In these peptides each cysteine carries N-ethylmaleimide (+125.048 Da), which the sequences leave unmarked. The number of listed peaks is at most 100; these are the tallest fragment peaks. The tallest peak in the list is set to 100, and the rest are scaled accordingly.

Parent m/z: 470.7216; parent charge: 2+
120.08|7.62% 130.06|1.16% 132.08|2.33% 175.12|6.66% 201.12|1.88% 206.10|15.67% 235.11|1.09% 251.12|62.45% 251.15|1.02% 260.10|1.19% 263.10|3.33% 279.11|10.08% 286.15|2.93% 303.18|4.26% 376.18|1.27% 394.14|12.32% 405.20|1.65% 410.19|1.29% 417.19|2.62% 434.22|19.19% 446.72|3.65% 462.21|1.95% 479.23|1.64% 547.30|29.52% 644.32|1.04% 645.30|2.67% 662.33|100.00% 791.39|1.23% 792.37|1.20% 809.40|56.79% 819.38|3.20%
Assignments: {"175.12": "y1+ +R", "303.18": "y2+ +Q", "434.22": "y3+ +M", "547.30": "y4+ +I", "662.33": "y5+ +D", "809.40": "y6+ +F", "405.20": "y6++", "279.11": "b2+ +MF", "394.14": "b3+ +D", "286.15": "y2-NH3+", "417.19": "y3-NH3+", "644.32": "y5-H2O+", "645.30": "y5-NH3+", "791.39": "y6-H2O+", "792.37": "y6-NH3+", "251.12": "a2+", "462.21": "precursor-NH3++", "235.11": "int(FD-CO)", "260.10": "int(MQ)", "263.10": "int(FD)", "376.18": "int(FDI)", "120.08": "F immonium"}
Peptide call: MFDIMQR
Match confidence: firm
Not ruled out: n/a
Formula: C40H65N11O11S2 | Mass error: -2.1 ppm | Intensity explained: 91% | Bond coverage: 6 of 6 | Species: Rhodotorula toruloides | Observed mass: 939.429 Da

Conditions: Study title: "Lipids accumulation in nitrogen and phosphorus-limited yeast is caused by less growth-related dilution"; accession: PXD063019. The study covers Yarrowia lipolytica and Rhodotorula toruloides. Recorded for this sample: strain: IFO0880; material: cells; method: label-free data-dependent acquisition, Orbitrap Fusion Lumos. Protease for the digest: trypsin. The method of fragmentation was HCD.